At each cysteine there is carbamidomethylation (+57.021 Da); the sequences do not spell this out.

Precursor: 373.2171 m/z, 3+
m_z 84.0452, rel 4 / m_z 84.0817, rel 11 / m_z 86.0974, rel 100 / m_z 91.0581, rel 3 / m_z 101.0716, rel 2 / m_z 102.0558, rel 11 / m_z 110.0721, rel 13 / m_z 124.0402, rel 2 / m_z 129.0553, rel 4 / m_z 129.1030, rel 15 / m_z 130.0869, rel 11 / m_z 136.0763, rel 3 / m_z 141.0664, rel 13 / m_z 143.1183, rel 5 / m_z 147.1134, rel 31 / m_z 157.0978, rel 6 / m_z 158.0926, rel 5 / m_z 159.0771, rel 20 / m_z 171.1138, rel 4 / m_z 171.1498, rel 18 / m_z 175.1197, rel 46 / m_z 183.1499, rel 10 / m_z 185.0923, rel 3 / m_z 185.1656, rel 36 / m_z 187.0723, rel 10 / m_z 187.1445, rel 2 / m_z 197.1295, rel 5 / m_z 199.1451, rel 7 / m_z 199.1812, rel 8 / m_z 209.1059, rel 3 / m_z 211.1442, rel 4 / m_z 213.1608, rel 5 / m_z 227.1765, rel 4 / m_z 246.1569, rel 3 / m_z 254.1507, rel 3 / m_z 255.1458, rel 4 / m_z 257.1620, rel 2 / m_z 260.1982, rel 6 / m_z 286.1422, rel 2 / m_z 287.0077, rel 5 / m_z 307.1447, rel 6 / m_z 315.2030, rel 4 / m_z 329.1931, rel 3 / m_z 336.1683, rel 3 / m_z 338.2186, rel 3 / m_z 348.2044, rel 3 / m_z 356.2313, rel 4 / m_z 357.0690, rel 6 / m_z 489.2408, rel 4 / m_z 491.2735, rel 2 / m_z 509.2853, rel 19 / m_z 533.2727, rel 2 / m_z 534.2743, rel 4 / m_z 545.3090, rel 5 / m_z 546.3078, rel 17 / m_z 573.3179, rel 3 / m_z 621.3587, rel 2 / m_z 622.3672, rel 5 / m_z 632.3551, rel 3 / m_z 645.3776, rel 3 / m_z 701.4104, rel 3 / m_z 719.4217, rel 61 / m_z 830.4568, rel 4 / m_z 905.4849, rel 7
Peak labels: 147.1134 = y1 +K, 315.2030 = y3 +PA, 509.2853 = y5 +HG, 255.1458 = y5^2, 622.3672 = y6 +L, 719.4217 = y7 +P, 905.4849 = y9 +GE, 213.1608 = b2 +LV, 129.1030 = y1-H2O, 130.0869 = y1-NH3, 830.4568 = y8-H2O, 185.1656 = a2, 157.0978 = internal VG, 159.0771 = internal GE-CO, 183.1499 = internal PL-CO, 187.0723 = internal GE, 211.1442 = internal PL, 286.1422 = internal VGE, 348.2044 = internal PLH, 573.3179 = internal PLHGPA, 84.0452 = imm E-H2O, 84.0817 = imm K-NH3, 86.0974 = imm L/I, 102.0558 = imm E, 110.0721 = imm H
Peptide: LVGEPLHGPAK (prob. 99%)
Modified residues: none
Precursor error: +0.3 ppm
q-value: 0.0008
Source protein: Haloacid dehalogenase-like hydrolase (SRIMR7_21455, A0ABY3Z5C3)
Position in protein: 225-235
Protein's organism: Streptomyces rimosus
Observed mass: 1116.629 Da
Order taken from the database: L1-V2, G3-E4, H7-G8, P9-A10

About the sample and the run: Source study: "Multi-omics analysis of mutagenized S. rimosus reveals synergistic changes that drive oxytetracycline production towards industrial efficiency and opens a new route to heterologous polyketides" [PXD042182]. The biological material was derived from Streptomyces rimosus subsp. rimosus. Conditions of this sample: material: cells. Protein digestion was performed with trypsin. The experiment used Q Exactive HF as its mass spectrometer. Peaks come from MaxQuant's processed lists, in which most multiply charged fragments are given as 1+.